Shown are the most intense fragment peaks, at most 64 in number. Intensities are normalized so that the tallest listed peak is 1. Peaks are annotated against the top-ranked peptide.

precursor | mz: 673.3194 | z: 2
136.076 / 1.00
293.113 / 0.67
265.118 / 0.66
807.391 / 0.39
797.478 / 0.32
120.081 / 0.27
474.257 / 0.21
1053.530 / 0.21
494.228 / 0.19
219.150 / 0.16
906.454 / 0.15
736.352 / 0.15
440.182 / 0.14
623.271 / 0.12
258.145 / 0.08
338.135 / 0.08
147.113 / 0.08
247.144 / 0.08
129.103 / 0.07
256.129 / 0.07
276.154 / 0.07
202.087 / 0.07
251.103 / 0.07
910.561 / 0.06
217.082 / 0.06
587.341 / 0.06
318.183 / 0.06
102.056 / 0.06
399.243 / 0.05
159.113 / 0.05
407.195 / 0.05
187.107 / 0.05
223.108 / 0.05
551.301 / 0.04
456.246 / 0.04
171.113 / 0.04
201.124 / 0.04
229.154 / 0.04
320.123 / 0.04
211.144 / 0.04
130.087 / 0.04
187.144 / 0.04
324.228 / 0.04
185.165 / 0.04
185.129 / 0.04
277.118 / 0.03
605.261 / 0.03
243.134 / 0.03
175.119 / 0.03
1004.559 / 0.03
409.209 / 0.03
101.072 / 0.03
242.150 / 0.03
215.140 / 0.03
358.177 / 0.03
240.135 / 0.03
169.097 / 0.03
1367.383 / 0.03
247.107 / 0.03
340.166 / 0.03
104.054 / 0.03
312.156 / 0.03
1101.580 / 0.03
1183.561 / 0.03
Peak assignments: 147.113 (y(1) +K), 276.154 (y(2) +E), 407.195 (y(3) +M), 494.228 (y(4) +S), 623.271 (y(5) +E), 736.352 (y(6) +L), 807.391 (y(7) +A), 906.454 (y(8) +V), 1053.530 (y(9) +F), 293.113 (b(2) +YE), 440.182 (b(3) +F), 129.103 (y(1)-H2O), 130.087 (y(1)-NH3), 258.145 (y(2)-H2O), 605.261 (y(5)-H2O), 265.118 (a(2)), 171.113 (internal VA), 185.129 (internal AL), 215.140 (internal LE-CO), 217.082 (internal ES), 219.150 (internal FV-CO), 243.134 (internal LE), 247.144 (internal FV), 277.118 (internal EF), 318.183 (internal FVA), 102.056 (immonium E), 104.054 (immonium M), 120.081 (immonium F), 136.076 (immonium Y)
Candidate peptides:
#1 YEFVALESMEK (almost certain)
Modifications: none
Chemical formula: C61H92N12O20S
Mass error: -2.2 ppm
Matched intensity: 72%
Bond coverage: 9 of 10
Observed mass: 1344.624 Da
Order not shown by the fragments: Y1-E2

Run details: Proteins were cut into peptides with trypsin. Precursors were fragmented using HCD; instrument: Q Exactive HF.